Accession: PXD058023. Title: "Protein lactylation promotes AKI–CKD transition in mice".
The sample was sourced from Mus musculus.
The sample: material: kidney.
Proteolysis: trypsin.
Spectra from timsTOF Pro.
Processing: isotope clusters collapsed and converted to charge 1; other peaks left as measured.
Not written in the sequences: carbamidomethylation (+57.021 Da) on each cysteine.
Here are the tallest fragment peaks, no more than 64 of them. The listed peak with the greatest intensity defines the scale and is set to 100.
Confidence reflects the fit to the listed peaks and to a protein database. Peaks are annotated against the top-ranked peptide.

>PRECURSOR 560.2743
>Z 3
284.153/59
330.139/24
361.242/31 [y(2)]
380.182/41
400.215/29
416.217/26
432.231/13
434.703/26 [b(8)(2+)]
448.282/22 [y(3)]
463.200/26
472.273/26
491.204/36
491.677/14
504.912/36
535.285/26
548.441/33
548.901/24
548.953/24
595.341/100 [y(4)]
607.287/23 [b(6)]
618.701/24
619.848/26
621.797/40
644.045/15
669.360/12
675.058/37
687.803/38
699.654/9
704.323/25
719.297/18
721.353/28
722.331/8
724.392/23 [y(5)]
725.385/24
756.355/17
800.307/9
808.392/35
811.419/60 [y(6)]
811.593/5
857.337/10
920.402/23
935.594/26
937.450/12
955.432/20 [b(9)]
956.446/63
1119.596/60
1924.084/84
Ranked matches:
1) HPDASVNFSEFSK(+86.04)K: 25%
2) HPDASVNFSEFSKK(+86.04): 15%
3) anything else: 60%
Neutral mass: 1677.801 Da